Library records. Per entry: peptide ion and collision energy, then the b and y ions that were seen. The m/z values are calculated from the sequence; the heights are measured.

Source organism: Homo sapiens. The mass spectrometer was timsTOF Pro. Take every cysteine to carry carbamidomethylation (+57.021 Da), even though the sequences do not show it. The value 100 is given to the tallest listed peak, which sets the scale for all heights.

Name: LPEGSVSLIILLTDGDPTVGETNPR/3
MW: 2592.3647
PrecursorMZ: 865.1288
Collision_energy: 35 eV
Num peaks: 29
272.172 47 y(2)
386.215 31 y(3)
484.240 13 b(5)
485.751 79 y(9)++
487.262 22 y(4)
543.265 100 y(10)++
571.775 49 y(11)++
583.309 15 b(6)
616.305 27 y(5)
629.289 42 y(12)++
670.341 40 b(7)
673.326 51 y(6)
679.813 39 y(13)++
772.395 47 y(7)
783.425 34 b(8)
792.897 25 y(15)++
849.439 30 y(16)++
873.442 29 y(8)
896.509 40 b(9)
970.495 25 y(9)
1009.593 29 b(10)
1085.522 25 y(10)
1122.677 35 b(11)
1142.544 42 y(11)
1257.571 18 y(12)
1358.618 16 y(13)
1471.702 24 y(14)
1508.857 23 b(15)
1623.884 22 b(16)

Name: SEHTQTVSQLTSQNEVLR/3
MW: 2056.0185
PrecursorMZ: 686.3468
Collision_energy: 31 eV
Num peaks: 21
435.701 77 b(8)++
455.188 59 b(4)
516.314 38 y(4)
530.293 56 y(9)++
556.273 91 b(10)++
583.247 37 b(5)
594.323 100 y(10)++
630.357 45 y(5)
684.295 41 b(6)
758.416 47 y(6)
771.363 55 b(14)++
783.363 52 b(7)
845.448 16 y(7)
870.395 43 b(8)
946.495 71 y(8)
998.454 77 b(9)
1059.579 21 y(9)
1111.538 15 b(10)
1212.585 65 b(11)
1274.670 30 y(11)
1299.618 42 b(12)

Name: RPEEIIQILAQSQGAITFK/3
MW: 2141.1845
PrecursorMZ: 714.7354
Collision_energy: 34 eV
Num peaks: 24
294.181 18 y(2)
383.204 49 b(3)
395.229 100 y(3)
433.740 53 b(7)++
490.264 21 y(9)++
490.282 57 b(8)++
512.246 24 b(4)
546.824 55 b(9)++
625.330 79 b(5)
636.372 41 y(6)
638.867 59 y(12)++
646.372 41 b(11)++
738.414 49 b(6)
764.430 55 y(7)
782.428 56 b(14)++
851.462 47 y(8)
866.473 93 b(7)
979.521 71 y(9)
979.557 79 b(8)
1050.558 39 y(10)
1092.641 33 b(9)
1163.642 16 y(11)
1163.678 49 b(10)
1291.737 46 b(11)

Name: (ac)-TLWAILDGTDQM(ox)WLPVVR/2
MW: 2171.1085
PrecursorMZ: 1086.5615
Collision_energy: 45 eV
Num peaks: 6
470.309 100 y(4)
514.266 59 b(4)
583.393 56 y(5)
627.350 42 b(5)
769.472 65 y(6)
916.507 56 y(7)